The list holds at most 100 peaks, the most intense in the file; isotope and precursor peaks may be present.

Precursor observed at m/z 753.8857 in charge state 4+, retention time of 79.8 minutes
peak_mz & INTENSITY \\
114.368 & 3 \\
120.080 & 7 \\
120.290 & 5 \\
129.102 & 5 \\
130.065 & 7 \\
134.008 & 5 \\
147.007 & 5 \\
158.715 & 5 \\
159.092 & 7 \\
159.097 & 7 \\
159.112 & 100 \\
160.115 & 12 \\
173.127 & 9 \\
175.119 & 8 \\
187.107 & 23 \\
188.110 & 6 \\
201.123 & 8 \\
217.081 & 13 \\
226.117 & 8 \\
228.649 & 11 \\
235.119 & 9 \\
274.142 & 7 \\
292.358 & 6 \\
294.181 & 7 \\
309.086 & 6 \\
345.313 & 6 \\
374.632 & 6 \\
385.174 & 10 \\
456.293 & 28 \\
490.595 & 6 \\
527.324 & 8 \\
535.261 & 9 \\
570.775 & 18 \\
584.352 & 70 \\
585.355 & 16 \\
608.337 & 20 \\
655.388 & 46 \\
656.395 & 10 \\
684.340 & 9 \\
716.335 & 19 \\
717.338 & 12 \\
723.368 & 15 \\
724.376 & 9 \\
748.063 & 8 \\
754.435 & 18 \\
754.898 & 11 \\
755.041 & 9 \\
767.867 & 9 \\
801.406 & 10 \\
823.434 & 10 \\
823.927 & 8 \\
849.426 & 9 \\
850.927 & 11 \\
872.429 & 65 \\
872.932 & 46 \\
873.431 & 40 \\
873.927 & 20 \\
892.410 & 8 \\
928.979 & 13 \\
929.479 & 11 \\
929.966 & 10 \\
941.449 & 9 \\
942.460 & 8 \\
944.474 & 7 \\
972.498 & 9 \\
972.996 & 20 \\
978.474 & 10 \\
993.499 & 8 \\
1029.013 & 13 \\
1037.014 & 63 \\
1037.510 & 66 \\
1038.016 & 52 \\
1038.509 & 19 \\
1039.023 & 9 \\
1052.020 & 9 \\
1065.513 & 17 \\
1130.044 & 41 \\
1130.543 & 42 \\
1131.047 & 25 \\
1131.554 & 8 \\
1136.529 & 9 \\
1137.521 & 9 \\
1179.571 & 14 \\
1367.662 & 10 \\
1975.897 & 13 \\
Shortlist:
#1 FRAPDEPQQAQVPHVWGWEVAGAPALR (high, 99%)
Theoretical neutral mass: 3011.5155 Da | Error: -0.6 ppm | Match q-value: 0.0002 | Species: Homo sapiens | Stretches of unproven order: F1-E6, P7-Q8, Q11-V12, P13-H14, W16-W18, P24-L26
Explained peaks: y1 (175.119), y4 (456.293), y4(2+) (228.649), y5 (527.324), y6 (584.352), y7 (655.388), y15(2+) (823.434), b6 (716.335), b8 (941.449), b9(2+) (535.261), b10(2+) (570.775), b12 (1367.662), b12(2+) (684.340), b14(2+) (801.406), b15(2+) (850.927), b18(2+) (1065.513), b19(2+) (1130.044), b20(2+) (1179.571), GAP internal (226.117), imm F (120.080), imm W (159.092), y6 13C (585.355), y7 13C (656.395), b6 13C (717.338), b8 13C (942.460), b19(2+) 13C (1130.543), b19(2+) 13C2 (1131.047), b19(2+) 13C3 (1131.554)

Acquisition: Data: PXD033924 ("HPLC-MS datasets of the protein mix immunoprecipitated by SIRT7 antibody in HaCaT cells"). Species of origin: Homo sapiens. Recorded for this sample: strain: HaCaT; material: keratinocyte cell lysate; medium: DMEM with 10% fetal bovine serum. Digestion: trypsin. Instrument: Orbitrap Fusion (fragmentation by HCD).